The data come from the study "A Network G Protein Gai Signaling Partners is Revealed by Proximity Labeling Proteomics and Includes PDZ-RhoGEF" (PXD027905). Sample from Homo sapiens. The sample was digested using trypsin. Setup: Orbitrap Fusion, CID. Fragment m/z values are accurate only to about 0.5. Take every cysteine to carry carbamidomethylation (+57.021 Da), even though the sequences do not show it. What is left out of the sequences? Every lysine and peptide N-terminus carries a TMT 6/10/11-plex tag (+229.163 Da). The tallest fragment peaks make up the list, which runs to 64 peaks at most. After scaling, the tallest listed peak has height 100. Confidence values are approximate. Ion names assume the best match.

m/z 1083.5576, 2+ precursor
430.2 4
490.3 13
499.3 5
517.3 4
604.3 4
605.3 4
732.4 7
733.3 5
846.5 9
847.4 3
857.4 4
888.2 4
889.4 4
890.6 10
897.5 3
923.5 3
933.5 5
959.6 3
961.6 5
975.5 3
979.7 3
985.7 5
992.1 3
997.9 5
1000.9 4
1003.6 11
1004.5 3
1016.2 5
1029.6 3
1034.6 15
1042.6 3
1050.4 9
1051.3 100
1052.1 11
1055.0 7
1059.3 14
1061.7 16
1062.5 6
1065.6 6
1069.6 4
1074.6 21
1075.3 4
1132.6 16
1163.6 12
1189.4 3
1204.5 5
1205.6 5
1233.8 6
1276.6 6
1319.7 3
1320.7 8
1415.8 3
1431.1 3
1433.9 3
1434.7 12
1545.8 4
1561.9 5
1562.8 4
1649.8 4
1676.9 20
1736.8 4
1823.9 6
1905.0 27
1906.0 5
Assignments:
  490.3 y4
  605.3 y5 +D
  846.5 y7 +LQ
  933.5 y8 +S
  1034.6 y9 +T
  1163.6 y10 +E
  1276.6 y11 +I
  1434.7 y13 +GT
  1649.8 y15 +SQ
  1736.8 y16 +S
  1823.9 y17 +S
  430.2 b2 +LS
  517.3 b3 +S
  604.3 b4 +S
  732.4 b5 +Q
  890.6 b7 +GT
  1003.6 b8 +I
  1132.6 b9 +E
  1233.8 b10 +T
  1320.7 b11 +S
  1433.9 b12 +L
  1561.9 b13 +Q
  1676.9 b14 +D
  1905.0 b16 +ID
  1545.8 y14-17
  499.3 b3-18
  985.7 b8-18
  1415.8 b12-18
  975.5 a8
  1074.6 parent-18^2+
  847.4 y7 13C
  1004.5 b8 13C
  1906.0 b16 13C
Proposed peptide: LSSSQGTIETSLQDIDSR 99%
Molecular formula: C86[13C]4H153N24[15N]O36 | Theoretical neutral mass: 2165.1015 Da | Error: -0.4 ppm | Source protein: Serine/threonine-protein kinase TBK1 (TBK1, Q9UHD2) | Species: Homo sapiens